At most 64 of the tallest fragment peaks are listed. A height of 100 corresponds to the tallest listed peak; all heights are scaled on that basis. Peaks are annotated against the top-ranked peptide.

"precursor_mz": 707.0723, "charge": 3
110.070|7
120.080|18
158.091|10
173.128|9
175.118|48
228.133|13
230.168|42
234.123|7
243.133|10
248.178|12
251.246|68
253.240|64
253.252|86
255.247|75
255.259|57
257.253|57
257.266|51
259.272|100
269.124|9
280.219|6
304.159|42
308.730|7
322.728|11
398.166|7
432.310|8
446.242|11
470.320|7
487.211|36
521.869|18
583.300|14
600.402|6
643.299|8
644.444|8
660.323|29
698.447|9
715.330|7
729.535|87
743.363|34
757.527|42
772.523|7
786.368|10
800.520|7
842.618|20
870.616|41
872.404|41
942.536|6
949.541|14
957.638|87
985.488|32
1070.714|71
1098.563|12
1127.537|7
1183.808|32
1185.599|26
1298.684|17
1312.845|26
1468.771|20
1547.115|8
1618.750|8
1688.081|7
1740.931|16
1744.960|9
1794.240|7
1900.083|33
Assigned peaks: 158.09 -> y1-NH3 | 175.12 -> y1 | 230.17 -> whole tag | 304.16 -> y2 | 322.73 -> b2++ | 470.32 -> b5-H2O++ | 643.30 -> y5-NH3 | 644.44 -> b2 | 660.32 -> y5 | 729.54 -> a3 | 743.36 -> y6-CH4SO | 757.53 -> b3 | 842.62 -> a4 | 870.62 -> b4 | 872.40 -> y7-CH4SO | 957.64 -> b5 | 985.49 -> y8-CH4SO | 1070.71 -> b6 | 1098.56 -> y9-CH4SO | 1183.81 -> b7 | 1185.60 -> y10-CH4SO | 1298.68 -> y11-CH4SO | 1312.85 -> b8
Best match: (tmt)-K(tmt)GILSLLEM(ox)NLEER
Assignment confidence: 99%
Modified residues: a TMT 6/10/11-plex tag on the N-terminus, a TMT 6/10/11-plex tag on K1 and oxidation on M9
Elemental formula: C87[13C]8H165N21[15N]2O28S
Theoretical neutral mass: 2118.2124 Da
Protein: Vitellogenin (MGAL_10B083961, A0A8B6F3S5)
Residues: 143-156
Species: Mytilus galloprovincialis
Order not fixed by the main ion series: K1-G2, N10-E12

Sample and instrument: The origin of the sample is Mytilus galloprovincialis. Experimental condition: material: oocytes; multiplexed conditions: seawater control, DMSO 1.5 M, ethylene glycol 1.5 M, each cryoprotectant with flash freezing or monitored slow freezing; fraction: 7. Digestion was done with trypsin. Instrument = LTQ Orbitrap Elite.